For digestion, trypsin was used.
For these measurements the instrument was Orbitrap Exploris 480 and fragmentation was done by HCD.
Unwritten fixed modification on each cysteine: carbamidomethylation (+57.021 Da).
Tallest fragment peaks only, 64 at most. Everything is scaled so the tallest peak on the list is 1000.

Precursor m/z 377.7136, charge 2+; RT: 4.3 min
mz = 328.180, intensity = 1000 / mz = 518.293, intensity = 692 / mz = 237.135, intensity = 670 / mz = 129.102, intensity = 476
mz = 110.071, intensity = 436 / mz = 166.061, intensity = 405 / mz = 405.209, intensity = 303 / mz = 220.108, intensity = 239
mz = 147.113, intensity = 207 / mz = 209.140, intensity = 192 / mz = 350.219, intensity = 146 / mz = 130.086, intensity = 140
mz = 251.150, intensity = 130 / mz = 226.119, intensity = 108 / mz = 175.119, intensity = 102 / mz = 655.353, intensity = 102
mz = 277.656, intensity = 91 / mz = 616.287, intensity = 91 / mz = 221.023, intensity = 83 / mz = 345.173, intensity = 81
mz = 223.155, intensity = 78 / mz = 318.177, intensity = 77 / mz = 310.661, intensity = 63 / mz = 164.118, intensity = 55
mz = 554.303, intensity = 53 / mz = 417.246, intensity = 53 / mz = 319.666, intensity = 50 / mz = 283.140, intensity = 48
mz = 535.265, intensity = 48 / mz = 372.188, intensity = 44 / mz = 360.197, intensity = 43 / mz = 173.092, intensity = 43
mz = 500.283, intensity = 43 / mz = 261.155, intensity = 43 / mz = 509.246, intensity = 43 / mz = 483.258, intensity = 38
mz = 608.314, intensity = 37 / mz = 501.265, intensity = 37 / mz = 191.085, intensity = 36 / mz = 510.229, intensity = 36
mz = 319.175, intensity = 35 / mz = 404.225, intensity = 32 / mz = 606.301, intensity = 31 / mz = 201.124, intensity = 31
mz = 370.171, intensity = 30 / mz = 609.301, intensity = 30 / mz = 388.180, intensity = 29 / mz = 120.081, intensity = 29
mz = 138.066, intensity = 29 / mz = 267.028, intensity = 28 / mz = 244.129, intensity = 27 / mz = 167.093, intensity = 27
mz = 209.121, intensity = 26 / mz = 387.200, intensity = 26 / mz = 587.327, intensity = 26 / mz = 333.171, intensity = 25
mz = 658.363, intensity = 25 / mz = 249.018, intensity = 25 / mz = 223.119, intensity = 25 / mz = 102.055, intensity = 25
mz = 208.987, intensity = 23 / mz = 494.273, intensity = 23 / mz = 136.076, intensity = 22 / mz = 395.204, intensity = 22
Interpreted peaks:
147.113,y1 +K
261.155,y2 +N
318.177,y3 +G
405.209,y4 +S
518.293,y5 +L
655.353,y6 +H
328.180,y6++
237.135,b2 +VH
350.219,b3 +L
494.273,b5 +SG
608.314,b6 +N
129.102,y1-H2O
130.086,y1-NH3
244.129,y2-NH3
387.200,y4-H2O
388.180,y4-NH3
500.283,y5-H2O
501.265,y5-NH3
319.175,y6-H2O++
319.666,y6-NH3++
209.140,a2
201.124,int(LS)
223.155,int(HL-CO)
251.150,int(HL)
372.188,int(LSGN)
395.204,int(HLSG)
110.071,imm H
Rank 1: VHLSGNK
Est. probability: 0.99
Calculated monoisotopic mass: 753.4133 Da | Intensity explained: 70% | Bonds covered: 6 of 6 | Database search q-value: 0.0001 | From protein: Large ribosomal subunit protein uL13 (rplM, A0ABZ1U3I2) | Protein's organism: Kitasatospora purpeofusca | Observed mass: 753.413 Da | Order not fixed by the main ion series: none